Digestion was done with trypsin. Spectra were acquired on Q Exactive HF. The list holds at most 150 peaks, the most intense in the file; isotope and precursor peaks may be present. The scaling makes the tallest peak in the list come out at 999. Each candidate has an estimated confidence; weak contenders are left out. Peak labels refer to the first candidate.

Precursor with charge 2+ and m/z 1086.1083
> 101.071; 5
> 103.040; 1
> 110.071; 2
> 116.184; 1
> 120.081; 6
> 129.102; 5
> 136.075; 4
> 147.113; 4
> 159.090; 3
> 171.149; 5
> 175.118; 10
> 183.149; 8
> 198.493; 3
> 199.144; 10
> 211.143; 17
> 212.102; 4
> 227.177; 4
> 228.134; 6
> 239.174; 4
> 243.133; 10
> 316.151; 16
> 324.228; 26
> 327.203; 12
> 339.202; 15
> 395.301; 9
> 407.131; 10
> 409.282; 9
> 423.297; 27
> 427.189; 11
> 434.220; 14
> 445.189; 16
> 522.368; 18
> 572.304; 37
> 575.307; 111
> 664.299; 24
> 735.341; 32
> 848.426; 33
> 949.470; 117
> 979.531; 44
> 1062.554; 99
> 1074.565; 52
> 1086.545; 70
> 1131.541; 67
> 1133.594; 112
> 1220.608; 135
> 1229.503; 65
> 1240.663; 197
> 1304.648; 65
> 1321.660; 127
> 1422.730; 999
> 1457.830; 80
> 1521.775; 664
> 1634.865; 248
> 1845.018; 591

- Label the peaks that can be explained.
  175.118 y1 +R, 434.220 y3 +C(+57.02)V, 664.299 y5 +TE, 735.341 y6 +A, 848.426 y7 +L, 949.470 y8 +T, 1062.554 y9 +L, 1133.594 y10 +A, 1220.608 y11 +S, 1321.660 y12 +T, 1422.730 y13 +T, 1521.775 y14 +V, 1634.865 y15 +L, 1845.018 y17 +PL, 199.144 b2 +VV, 327.203 b3 +Q, 1304.648 y12-NH3, 171.149 a2, 183.149 internal PL-CO, 211.143 internal PL, 228.134 internal VQ, 324.228 internal PLL, 339.202 internal QPL, 423.297 internal PLLV, 101.071 immonium Q

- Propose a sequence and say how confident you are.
  1. VVQPLLVTTSALTLATEC(+57.02)VR (99%)

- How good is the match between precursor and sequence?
  Theoretical m/z 1086.1088; mass error -0.5 ppm.

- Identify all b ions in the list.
  b2 and b3.

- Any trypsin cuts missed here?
  None.